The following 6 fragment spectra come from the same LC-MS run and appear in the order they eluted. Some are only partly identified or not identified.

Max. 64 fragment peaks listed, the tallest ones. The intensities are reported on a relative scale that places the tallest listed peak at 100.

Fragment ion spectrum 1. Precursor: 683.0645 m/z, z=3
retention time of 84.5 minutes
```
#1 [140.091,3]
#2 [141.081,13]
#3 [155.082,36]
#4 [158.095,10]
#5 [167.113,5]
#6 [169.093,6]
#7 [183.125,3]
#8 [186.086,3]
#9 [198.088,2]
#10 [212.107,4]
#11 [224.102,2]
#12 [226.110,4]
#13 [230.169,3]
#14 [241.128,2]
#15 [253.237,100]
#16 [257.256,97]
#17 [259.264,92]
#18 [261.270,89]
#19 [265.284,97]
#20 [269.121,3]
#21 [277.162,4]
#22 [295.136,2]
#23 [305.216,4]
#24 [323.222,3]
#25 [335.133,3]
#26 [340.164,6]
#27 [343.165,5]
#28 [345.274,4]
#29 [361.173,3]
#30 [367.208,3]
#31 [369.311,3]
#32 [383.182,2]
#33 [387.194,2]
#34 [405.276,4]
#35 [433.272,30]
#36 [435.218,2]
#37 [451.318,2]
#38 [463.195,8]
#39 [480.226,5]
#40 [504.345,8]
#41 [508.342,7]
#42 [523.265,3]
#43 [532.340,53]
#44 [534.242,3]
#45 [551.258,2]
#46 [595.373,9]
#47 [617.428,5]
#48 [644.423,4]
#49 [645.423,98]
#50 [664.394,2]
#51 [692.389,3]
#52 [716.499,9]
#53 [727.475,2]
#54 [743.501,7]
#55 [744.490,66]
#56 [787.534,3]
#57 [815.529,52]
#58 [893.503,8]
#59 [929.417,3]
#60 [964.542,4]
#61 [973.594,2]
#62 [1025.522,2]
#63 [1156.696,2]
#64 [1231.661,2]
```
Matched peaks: y1 +K(tmtpro) at 451.318, y2 +G at 508.342, y3 +S at 595.373, y4 +S(-h2o) at 664.394, y7 +GTA at 893.503, y8 +A at 964.542, b1 +(tmtpro)-Q at 433.272, b2 +V at 532.340, b3 +L at 645.423, b4 +V at 744.490, b5 +A at 815.529, a1 at 405.276, a2 at 504.345, a3 at 617.428, a4 at 716.499, a5 at 787.534, tag ion at 305.216
Leading candidate: (tmtpro)-QVLVAPGNAGTAS(-h2o)SGK(tmtpro) 55%; else (tmtpro)-QVLVAPGNAGT(-h2o)ASSGK(tmtpro) 30%
The fragments leave the site open.

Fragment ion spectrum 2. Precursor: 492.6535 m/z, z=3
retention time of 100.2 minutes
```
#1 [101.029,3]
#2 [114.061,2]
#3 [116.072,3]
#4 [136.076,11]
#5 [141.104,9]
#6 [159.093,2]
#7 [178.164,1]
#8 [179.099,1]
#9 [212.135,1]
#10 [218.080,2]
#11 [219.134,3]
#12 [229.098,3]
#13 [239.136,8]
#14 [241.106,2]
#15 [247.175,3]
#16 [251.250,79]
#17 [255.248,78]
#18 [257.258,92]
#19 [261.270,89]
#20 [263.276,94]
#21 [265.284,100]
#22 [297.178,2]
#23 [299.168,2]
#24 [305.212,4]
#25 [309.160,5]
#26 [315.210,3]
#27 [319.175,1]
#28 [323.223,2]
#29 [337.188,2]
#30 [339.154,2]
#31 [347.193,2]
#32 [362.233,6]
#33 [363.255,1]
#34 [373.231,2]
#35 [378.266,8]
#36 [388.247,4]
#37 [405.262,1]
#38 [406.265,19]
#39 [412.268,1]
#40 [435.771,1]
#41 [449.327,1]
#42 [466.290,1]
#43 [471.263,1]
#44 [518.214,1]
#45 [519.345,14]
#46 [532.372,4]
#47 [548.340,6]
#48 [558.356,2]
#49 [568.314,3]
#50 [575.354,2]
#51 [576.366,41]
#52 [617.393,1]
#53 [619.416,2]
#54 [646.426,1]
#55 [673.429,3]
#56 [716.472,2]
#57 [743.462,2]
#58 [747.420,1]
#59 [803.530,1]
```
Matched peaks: y3 +VS(-h2o)K(tmtpro) at 619.416, y5 +AL at 803.530, b1 +(tmtpro)-T at 406.265, b2 +I at 519.345, b3 +G at 576.366, b4 +P at 673.429, b3-18 at 558.356, a1 at 378.266
Leading candidate: (tmtpro)-TIGPALVS(-h2o)K(tmtpro) 25%

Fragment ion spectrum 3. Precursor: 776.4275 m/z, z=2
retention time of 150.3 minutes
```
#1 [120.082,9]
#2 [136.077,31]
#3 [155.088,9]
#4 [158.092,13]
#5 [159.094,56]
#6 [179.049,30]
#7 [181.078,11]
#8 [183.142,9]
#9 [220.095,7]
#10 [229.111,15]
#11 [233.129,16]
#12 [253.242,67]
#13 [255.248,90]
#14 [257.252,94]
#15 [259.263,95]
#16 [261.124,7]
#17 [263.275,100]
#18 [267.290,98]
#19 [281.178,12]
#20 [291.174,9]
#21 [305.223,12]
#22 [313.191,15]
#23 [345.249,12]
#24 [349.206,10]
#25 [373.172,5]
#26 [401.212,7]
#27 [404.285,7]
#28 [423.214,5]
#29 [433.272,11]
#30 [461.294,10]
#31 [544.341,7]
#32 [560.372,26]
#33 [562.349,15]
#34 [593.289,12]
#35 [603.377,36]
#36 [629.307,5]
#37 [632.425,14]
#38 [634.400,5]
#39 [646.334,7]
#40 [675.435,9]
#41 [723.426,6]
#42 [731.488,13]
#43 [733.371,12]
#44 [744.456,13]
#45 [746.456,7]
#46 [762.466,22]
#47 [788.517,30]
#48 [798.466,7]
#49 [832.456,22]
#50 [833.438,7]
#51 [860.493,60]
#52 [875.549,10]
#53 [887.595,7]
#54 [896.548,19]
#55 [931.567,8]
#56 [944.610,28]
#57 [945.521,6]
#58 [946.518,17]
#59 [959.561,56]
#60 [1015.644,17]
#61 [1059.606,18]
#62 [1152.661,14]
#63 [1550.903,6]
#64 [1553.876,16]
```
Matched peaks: y1 +C(cam) at 179.049, b3 +(tmtpro)-ITI at 632.425, b4 +V at 731.488, b5 +G at 788.517, b6 +V at 887.595, b7 +G at 944.610, b8 +A at 1015.644
Leading candidate: (tmtpro)-ITIVGVGAVGMAC(cam) 75%

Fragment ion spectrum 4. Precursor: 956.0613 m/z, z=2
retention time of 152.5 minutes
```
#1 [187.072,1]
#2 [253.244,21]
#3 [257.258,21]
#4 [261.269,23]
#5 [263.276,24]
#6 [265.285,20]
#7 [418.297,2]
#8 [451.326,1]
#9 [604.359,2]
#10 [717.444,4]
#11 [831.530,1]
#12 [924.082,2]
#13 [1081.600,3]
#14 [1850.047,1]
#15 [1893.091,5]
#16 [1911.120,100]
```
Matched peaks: y1 +K(tmtpro) at 451.326, y7 at 1081.600, b1 +(tmtpro)-L at 418.297, b3 +GE at 604.359, b4 +L at 717.444, precursor at 1911.120
Leading candidate: (tmtpro)-LGELIC(cam)TLNAAK(tmtpro) 90%

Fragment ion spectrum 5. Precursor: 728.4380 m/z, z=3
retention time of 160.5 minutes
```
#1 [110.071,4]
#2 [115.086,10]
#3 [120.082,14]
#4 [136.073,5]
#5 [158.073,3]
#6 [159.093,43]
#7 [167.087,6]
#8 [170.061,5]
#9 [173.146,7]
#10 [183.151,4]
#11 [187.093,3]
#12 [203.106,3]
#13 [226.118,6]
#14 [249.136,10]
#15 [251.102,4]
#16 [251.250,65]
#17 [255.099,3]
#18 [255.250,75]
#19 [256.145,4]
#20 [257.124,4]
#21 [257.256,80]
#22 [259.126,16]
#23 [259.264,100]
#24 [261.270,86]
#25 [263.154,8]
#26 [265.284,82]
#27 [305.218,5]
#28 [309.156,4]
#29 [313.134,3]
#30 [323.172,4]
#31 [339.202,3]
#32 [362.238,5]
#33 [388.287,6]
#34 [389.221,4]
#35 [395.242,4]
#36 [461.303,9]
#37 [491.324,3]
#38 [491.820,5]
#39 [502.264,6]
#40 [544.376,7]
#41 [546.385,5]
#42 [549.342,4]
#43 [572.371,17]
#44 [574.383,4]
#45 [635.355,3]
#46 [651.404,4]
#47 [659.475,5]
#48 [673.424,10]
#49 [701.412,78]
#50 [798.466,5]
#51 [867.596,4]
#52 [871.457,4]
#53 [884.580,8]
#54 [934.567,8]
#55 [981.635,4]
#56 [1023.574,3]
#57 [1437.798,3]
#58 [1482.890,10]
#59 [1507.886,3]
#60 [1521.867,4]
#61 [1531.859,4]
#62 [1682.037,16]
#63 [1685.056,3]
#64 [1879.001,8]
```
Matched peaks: y4 at 502.264, y5 +K(tmtpro) at 934.567, y10 at 1482.890, b1 +(tmtpro)-G at 362.238, b3 +PL at 572.371, b4 +E at 701.412, b5 +P at 798.466, b7 +PQ at 1023.574, b10 +IIK(tmtpro) at 1682.037, a3 at 544.376, internal PPQ at 323.172, internal PQI at 339.202, internal IIK(tmtpro) at 659.475, internal PQIIK(tmtpro) at 884.580, internal PPQIIK(tmtpro) at 981.635, W immonium at 159.093
Leading candidate: (tmtpro)-GPLEPPQIIK(tmtpro)PWSL 99%

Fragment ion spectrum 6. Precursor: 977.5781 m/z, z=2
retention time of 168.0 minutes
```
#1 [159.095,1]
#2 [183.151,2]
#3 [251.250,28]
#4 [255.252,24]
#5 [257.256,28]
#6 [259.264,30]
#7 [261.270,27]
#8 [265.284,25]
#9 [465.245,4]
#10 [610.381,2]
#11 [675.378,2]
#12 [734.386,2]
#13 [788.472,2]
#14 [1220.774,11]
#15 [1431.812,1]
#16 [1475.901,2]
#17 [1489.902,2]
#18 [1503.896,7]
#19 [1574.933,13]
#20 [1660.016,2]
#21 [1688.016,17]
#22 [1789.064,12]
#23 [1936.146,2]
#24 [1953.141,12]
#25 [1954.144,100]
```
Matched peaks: y6 at 734.386, y10 at 1489.902, b1 +(tmtpro)-C(cam) at 465.245, b3 +PL at 675.378, b4 +L at 788.472, b5 +K(tmtpro) at 1220.774, b7 +PW at 1503.896, b8 +A at 1574.933, b9 +L at 1688.016, b10 +T at 1789.064, a7 at 1475.901, a9 at 1660.016, precursor at 1954.144
Leading candidate: (tmtpro)-C(cam)PLLK(tmtpro)PWALTF 99%

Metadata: The biological source of the sample is Cricetulus griseus. Recorded for this sample: run type: fraction series; strain: CHO-K1 GS; material: cells; extract: tryptic peptides, high pH reversed-phase fraction; fraction: fraction 4. The proteins were cleaved with trypsin. Recorded on timsTOF Pro.